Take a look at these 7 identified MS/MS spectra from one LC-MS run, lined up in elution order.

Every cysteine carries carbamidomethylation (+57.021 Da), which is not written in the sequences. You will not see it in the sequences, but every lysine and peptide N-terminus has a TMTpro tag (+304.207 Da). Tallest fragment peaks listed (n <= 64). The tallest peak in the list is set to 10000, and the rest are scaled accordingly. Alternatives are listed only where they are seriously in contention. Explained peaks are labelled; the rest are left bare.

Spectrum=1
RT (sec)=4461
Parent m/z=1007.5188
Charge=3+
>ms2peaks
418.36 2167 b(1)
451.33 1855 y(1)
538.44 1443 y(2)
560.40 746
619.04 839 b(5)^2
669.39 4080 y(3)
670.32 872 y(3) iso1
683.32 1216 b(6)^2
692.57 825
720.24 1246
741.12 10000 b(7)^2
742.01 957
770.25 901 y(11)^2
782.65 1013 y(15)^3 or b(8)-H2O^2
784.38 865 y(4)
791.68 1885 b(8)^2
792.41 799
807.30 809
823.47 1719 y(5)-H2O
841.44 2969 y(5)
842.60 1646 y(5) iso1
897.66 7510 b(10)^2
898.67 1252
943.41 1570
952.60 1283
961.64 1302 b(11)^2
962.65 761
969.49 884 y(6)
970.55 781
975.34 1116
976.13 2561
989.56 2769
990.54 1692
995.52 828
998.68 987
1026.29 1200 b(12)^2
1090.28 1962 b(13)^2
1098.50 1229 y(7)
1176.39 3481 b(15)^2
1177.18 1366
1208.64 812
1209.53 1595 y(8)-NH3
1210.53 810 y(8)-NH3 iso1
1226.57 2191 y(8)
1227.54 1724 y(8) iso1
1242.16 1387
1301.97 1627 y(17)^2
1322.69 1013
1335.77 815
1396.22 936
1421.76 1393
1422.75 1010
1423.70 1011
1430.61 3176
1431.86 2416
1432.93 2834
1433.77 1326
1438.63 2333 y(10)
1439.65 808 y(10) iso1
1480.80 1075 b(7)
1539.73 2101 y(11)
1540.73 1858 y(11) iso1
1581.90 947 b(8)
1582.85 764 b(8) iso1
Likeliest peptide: LEQKEEDTPDQEQGDMSK picked at isotope +1
How sure: 99%

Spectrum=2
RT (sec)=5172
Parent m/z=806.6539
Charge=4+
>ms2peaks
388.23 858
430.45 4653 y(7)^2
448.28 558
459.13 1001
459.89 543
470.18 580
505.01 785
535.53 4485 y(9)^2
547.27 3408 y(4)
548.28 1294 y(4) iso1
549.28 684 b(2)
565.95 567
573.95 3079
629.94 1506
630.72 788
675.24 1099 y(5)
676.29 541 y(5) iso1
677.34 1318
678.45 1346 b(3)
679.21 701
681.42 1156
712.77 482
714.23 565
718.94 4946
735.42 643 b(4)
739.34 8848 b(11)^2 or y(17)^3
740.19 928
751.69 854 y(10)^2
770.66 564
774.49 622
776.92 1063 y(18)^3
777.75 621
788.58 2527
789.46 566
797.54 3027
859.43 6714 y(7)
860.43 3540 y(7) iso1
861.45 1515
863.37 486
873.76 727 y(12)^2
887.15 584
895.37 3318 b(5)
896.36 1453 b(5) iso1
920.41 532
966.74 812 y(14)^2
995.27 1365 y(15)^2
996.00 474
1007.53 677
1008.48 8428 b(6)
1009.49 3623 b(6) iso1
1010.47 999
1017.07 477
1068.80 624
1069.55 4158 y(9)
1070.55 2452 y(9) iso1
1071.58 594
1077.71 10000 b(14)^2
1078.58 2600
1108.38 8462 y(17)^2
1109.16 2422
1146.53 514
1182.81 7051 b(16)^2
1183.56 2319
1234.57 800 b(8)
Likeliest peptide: EDEGCLPEGGEDEKPLPSQPFQR picked at isotope +1
How sure: 99%

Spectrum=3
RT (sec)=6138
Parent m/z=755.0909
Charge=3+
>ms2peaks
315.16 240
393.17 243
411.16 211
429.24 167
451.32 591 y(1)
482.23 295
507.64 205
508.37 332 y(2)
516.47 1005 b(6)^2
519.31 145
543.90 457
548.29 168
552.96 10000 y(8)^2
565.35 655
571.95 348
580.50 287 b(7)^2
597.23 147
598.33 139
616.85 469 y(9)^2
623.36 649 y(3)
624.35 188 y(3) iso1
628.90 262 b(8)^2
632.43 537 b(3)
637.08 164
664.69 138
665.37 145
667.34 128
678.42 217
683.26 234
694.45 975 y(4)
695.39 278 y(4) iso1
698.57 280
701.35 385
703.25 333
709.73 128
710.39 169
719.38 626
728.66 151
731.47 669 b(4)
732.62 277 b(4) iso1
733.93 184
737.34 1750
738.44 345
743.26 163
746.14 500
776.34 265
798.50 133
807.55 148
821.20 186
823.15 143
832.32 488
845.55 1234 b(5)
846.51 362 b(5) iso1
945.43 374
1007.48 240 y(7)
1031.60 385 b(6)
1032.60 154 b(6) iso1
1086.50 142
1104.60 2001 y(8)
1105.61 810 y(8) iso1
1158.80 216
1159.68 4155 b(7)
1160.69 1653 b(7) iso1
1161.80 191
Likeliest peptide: TIIVNWQPPSEAN[Deamidated]GK
How sure: 99%

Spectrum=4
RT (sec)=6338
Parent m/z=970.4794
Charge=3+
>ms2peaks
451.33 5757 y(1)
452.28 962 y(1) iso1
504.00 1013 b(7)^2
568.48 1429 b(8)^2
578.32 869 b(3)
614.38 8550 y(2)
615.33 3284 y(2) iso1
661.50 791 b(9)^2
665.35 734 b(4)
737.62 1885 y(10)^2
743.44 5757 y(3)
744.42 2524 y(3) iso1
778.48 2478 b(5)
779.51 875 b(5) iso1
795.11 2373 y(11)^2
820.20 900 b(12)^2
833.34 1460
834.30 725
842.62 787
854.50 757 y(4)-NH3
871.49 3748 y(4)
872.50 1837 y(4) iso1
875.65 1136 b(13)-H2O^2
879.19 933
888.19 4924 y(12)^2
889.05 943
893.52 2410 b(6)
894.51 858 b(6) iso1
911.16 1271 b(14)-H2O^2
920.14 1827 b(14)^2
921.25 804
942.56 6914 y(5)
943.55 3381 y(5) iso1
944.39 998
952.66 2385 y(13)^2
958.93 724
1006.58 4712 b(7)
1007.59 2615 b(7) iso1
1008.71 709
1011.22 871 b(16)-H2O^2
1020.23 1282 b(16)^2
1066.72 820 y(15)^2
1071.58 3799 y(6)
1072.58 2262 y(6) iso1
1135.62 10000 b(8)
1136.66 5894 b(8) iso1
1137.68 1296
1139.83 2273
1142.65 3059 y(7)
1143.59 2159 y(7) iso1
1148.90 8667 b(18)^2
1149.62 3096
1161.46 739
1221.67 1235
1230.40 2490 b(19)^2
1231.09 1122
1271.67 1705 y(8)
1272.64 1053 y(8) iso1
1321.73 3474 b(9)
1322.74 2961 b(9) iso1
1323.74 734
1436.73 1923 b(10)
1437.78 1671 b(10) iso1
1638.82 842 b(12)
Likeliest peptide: TATSLDLEWDN[Deamidated]SEAEAQEYK
How sure: 90%

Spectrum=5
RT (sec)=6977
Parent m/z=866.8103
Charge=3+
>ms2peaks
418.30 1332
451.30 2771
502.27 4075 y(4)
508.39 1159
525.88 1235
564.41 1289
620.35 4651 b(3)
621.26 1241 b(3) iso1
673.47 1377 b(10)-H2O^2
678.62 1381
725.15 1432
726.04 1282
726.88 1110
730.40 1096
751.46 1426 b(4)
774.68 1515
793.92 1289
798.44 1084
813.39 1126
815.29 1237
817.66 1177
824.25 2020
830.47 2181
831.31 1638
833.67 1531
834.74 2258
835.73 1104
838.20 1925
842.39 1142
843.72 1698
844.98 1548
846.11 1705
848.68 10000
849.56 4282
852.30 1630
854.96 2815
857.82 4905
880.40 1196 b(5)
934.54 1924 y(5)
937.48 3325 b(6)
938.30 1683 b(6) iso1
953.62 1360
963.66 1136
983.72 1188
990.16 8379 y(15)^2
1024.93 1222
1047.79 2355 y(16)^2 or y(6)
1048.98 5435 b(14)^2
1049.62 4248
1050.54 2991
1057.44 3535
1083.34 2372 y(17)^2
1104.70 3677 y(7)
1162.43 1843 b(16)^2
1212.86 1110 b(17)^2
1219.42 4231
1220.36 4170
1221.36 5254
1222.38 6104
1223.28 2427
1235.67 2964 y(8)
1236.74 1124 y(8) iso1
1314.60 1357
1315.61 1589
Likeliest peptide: EAN[Deamidated]MEGIVTIMGLKPETR
How sure: 98%

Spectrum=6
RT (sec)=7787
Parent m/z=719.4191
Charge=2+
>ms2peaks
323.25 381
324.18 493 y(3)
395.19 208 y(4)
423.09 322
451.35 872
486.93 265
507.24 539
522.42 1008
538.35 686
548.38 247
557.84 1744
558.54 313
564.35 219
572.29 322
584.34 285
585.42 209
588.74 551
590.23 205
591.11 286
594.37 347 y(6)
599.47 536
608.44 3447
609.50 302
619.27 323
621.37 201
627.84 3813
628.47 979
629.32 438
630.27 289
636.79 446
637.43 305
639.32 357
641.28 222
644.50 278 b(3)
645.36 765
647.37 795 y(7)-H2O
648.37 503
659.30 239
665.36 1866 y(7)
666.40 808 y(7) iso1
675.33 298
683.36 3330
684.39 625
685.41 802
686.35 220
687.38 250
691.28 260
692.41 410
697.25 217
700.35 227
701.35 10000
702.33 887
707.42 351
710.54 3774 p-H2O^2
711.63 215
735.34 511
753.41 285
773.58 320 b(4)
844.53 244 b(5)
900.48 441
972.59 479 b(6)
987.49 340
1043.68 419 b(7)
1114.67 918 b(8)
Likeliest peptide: LLLEAQAATGF
How sure: 95%

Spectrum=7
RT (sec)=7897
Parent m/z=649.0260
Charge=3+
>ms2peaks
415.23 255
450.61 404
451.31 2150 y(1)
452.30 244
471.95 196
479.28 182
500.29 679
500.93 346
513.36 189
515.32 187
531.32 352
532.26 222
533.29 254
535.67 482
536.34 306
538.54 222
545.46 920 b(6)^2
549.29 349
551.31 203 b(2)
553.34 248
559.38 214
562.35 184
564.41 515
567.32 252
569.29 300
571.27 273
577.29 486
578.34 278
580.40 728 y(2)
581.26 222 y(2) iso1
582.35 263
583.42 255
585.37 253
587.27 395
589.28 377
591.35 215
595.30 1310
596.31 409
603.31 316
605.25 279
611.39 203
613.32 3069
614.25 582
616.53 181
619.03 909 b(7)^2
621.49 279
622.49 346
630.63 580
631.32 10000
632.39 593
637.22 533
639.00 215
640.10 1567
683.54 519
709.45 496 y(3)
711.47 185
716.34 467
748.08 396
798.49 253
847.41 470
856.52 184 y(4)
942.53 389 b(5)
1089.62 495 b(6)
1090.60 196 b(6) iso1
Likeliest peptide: FVLDYFFEEK
How sure: 90%

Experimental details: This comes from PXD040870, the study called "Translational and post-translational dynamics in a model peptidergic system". Species of origin: Rattus norvegicus. Proteome and phosphoproteome of rat supraoptic nucleus (neuronal cell bodies) and neurointermediate lobe (axonal terminals) were compared between control rats and rats water-deprived for 48 hours. Samples were TMTpro 16-plex labelled, pooled and fractionated by high pH reversed-phase chromatography before LC-MS/MS. Conditions of this sample: strain: Sprague Dawley; material: supraoptic nucleus (neuronal cell bodies); group: treatments mixed within TMT plex: control and 48 h water deprivation; fraction: 12. Protein digestion was performed with trypsin. Note that the data were acquired on Orbitrap Fusion Lumos with CID fragmentation. Expect fragment mass errors of up to 0.5 m/z.